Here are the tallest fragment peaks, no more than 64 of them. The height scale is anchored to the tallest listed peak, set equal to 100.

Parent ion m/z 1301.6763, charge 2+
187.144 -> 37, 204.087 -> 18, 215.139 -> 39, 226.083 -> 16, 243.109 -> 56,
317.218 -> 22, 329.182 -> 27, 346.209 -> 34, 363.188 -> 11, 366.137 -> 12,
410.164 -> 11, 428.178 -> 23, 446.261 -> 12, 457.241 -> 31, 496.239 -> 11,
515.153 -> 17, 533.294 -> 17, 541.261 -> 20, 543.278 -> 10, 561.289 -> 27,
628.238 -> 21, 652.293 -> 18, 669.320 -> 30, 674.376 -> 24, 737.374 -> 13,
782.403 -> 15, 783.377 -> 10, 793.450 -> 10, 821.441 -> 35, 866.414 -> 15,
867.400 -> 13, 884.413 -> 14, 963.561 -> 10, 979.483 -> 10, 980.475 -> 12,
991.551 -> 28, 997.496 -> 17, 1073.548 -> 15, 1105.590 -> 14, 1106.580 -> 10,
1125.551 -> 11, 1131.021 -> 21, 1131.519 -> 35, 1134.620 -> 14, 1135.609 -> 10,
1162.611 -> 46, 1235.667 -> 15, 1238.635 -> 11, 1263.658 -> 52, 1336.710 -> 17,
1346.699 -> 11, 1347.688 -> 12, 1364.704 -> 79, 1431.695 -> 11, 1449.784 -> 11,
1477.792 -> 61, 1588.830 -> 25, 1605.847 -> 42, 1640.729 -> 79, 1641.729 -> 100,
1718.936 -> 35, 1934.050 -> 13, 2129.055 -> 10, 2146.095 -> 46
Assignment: TLNQPDSQLQLTTGNGLFLS[+27.9949]EGLK
P(correct): 90%
PTMs: formylation on S20
Calculated monoisotopic mass: 2601.3286 Da
Bonds covered: 17 of 23
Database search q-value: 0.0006
Taxon: Homo sapiens
Measured neutral mass: 2601.338 Da
Ions assigned: 187.144 is a2, 215.139 is b2, 243.109 is internal NQ, 317.218 is y3, 329.182 is b3, 428.178 is internal QPDS, 446.261 is y4, 457.241 is b4, 541.261 is internal PDSQL, 543.278 is y5-H2O, 561.289 is y5, 652.293 is b6-NH3, 669.320 is b6, 674.376 is y6, 821.441 is y7, 884.413 is b8, 979.483 is b9-H2O, 980.475 is b9-NH3, 991.551 is y9, 997.496 is b9, 1073.548 is y20²⁺, 1105.590 is y10, 1125.551 is b10, 1162.611 is y11, 1238.635 is b11, 1263.658 is y12, 1346.699 is y13-H2O, 1347.688 is y13-NH3, 1364.704 is y13, 1477.792 is y14, 1588.830 is y15-NH3, 1605.847 is y15, 1718.936 is y16, 2146.095 is y20

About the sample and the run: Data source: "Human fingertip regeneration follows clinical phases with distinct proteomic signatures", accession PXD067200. Species: Homo sapiens. Recorded for this sample: material: wound fluid; clinical group: fingertip amputation wound; treatment: silicone finger cap. The sample was digested using trypsin. Instrument for these spectra: Q Exactive HF.